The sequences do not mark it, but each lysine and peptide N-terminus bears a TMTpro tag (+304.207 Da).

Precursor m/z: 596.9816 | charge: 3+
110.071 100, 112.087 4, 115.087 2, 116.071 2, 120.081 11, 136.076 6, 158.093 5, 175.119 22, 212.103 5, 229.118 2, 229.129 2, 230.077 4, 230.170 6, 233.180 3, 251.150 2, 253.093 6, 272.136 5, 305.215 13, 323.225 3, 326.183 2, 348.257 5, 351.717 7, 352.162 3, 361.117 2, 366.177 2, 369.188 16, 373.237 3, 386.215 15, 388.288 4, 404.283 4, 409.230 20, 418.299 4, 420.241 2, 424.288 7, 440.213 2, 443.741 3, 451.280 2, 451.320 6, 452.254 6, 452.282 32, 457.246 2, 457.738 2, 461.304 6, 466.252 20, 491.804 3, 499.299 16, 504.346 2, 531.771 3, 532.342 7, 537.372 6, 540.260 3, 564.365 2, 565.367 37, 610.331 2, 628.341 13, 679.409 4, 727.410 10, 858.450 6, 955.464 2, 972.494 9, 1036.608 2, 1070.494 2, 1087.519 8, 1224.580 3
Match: FLHDNMVEIPNR (confident)
Mods: only the fixed ones
Molecular formula: C73[13C]7H126N20[15N]2O22S
Calculated monoisotopic mass: 1787.9313 Da
Mass error: -4.7 ppm
Intensity explained: 80%
Cleavages seen: 10 of 11
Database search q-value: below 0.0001
Source protein: DNA ligase 3 (LIG3, P49916)
Taxon: Homo sapiens
Neutral mass: 1787.923 Da
Residues whose order the peaks leave open: P10-N11
Explained peaks:
175.119: y_1
386.215: y_3
499.299: y_4
628.341: y_5
727.410: y_6
858.450: y_7
972.494: y_8
1087.519: y_9
1224.580: y_10
452.282: b_1
565.367: b_2
351.717: b_3++
409.230: b_4++
466.252: b_5++
531.771: b_6++
158.093: y_1-NH3
272.136: y_2-NH3
369.188: y_3-NH3
610.331: y_5-H2O
955.464: y_8-NH3
1070.494: y_9-NH3
457.246: b_5-H2O++
457.738: b_5-NH3++
424.288: a_1
537.372: a_2
212.103: PN internal
229.118: VE internal
230.077: DN internal
251.150: LH internal
253.093: HD internal
361.117: DNM internal
366.177: LHD internal
110.071: immonium H
112.087: immonium R-NH3
120.081: immonium F
305.215: tag ion

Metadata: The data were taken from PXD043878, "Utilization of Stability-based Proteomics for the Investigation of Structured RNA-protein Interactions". Source species: Homo sapiens. Experimental condition: strain: LNCaP; material: nuclear lysate. Digestion: trypsin. These are HCD spectra acquired on Orbitrap Exploris 480.